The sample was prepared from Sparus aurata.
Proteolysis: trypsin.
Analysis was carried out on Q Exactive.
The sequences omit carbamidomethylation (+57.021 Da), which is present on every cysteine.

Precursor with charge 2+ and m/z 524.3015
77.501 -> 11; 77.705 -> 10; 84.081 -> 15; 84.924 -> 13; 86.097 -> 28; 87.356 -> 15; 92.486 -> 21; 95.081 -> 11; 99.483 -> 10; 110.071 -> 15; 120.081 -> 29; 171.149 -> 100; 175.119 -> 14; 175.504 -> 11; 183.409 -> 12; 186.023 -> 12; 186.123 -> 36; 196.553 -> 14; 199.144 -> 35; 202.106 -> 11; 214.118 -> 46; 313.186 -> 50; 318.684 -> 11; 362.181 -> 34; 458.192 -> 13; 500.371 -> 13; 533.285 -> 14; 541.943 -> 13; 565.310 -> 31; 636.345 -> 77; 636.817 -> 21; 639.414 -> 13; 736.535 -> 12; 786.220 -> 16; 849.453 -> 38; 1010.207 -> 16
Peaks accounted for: 175.119 (y1 +R); 565.310 (y5); 636.345 (y6 +A); 849.453 (y8 +NV); 199.144 (b2 +VV); 313.186 (b3 +N); 362.181 (y3-NH3); 171.149 (a2); 186.123 (VN-CO internal); 214.118 (VN internal); 120.081 (F immonium)
Peptide call: VVNVASVFGR, confident, 99%
Mods: none
Error: +1.1 ppm
Share of listed intensity explained: 58%
Source protein: Dehydrogenase/reductase 9 (DHRS9, A0A671UUN0)
Position in protein: 159-168
Observed mass: 1046.588 Da